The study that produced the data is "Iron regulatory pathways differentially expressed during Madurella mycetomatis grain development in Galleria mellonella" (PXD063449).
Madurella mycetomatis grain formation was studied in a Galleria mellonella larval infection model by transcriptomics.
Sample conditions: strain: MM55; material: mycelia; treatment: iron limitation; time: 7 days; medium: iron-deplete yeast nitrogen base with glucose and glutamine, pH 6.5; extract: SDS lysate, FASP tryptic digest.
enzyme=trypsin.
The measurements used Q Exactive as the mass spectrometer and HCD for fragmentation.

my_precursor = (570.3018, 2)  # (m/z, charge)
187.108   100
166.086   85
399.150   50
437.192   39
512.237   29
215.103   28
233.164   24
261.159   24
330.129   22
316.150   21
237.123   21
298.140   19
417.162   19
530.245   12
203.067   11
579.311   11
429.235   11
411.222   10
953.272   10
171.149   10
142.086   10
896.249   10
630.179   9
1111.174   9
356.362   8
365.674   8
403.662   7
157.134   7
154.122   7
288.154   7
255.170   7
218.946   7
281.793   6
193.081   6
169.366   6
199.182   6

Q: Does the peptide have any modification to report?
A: No, there is none to report.

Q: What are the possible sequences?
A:
* DVDSIIFIAF (99%)

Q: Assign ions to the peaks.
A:
y1	166.09
a2	187.11
int. DS	203.07
b2	215.10
int. IF-CO	233.16
y2	237.12
int. IF	261.16
int. DSI-H2O	298.14
int. DSI	316.15
b3	330.13
b4-H2O	399.15
b4	417.16
int. DSII	429.24
b5-H2O	512.24
b5	530.25

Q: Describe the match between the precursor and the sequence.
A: theoretical_mz=570.3028; error=-1.7 ppm.

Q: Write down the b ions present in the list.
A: b2, b3, b4 and b5.